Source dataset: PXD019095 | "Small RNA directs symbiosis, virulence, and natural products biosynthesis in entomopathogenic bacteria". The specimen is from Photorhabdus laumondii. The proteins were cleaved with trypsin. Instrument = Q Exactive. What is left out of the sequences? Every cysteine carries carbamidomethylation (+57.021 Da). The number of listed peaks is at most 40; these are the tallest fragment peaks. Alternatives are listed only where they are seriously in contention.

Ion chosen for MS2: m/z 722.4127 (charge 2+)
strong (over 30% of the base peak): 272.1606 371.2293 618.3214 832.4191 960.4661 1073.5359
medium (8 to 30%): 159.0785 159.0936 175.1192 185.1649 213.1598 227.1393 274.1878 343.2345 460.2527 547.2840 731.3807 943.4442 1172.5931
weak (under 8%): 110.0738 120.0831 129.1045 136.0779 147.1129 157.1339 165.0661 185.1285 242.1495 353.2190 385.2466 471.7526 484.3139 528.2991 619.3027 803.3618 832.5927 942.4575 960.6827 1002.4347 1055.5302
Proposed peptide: SALVIQTLASGEVR (prob. 0.99)
Mods: none
Theoretical neutral mass: 1442.8093 Da
Explained intensity: 50%
Backbone bonds with an ion: 9 of 13
From protein: Tol-Pal system protein TolB (tolB, Q7N6T6)
Protein's organism: Photorhabdus laumondii
Neutral mass: 1442.811 Da
Peak assignments:
| m/z | ion |
|---|---|
| 175.1192 | y1 |
| 274.1878 | y2 |
| 460.2527 | y4 |
| 547.2840 | y5 |
| 618.3214 | y6 |
| 159.0785 | b2 |
| 272.1606 | b3 |
| 371.2293 | b4 |
| 484.3139 | b5 |
| 471.7526 | y9-H2O²⁺ |
| 528.2991 | y10-H2O²⁺ |
| 353.2190 | b4-H2O |
| 343.2345 | a4 |
| 157.1339 | int. AL-CO |
| 185.1285 | int. AL |
| 185.1649 | int. LV-CO |
| 213.1598 | int. LV |
| 242.1495 | int. IQ |